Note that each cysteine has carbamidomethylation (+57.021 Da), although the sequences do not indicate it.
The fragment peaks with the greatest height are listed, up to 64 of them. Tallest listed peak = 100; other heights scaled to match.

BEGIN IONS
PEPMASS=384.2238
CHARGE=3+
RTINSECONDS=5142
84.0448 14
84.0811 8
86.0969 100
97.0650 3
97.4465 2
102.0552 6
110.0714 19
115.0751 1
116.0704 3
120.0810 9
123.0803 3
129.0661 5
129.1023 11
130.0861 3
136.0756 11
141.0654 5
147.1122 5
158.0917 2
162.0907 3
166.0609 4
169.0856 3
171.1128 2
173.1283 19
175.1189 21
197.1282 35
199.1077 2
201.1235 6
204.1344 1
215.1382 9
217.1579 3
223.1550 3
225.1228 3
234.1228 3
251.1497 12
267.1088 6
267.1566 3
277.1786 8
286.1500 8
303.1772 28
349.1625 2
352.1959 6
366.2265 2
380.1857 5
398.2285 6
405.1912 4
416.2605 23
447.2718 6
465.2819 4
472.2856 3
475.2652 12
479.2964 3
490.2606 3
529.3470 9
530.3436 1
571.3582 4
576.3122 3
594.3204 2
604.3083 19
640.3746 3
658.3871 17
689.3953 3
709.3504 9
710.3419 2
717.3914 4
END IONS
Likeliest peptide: ELLHEIIQR (99%)
Mods: none
Chemical formula: C51H87N15O15
Mass error: -0.9 ppm
Intensity explained: 59%
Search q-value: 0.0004
From protein: Tumor necrosis factor alpha-induced protein 8 (Tnfaip8, Q921Z5)
Organism: Mus musculus
Precursor neutral mass: 1149.650 Da
Order not fixed by the main ion series: E1-L3
Explained peaks: immonium E-H2O = 84.04 | immonium L/I = 86.10 | a1 = 102.06 | immonium H = 110.07 | y1-NH3 = 158.09 | y1 = 175.12 | a2 = 215.14 | LH-CO internal = 223.16 | b2-H2O = 225.12 | LH internal = 251.15 | HE internal = 267.11 | y2-NH3 = 286.15 | y2 = 303.18 | y6²⁺ = 398.23 | y3 = 416.26 | b4-H2O = 475.27 | y4 = 529.35 | b5-H2O = 604.31 | y5-H2O = 640.37 | y5 = 658.39 | b6-H2O = 717.39

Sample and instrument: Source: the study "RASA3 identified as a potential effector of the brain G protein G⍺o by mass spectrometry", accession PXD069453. Sample organism: Mus musculus. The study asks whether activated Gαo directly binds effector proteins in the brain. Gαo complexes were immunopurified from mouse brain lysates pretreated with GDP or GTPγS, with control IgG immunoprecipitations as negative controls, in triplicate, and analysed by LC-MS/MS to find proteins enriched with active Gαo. The protein sample was treated with trypsin for digestion. Acquisition: HCD on Q Exactive Plus.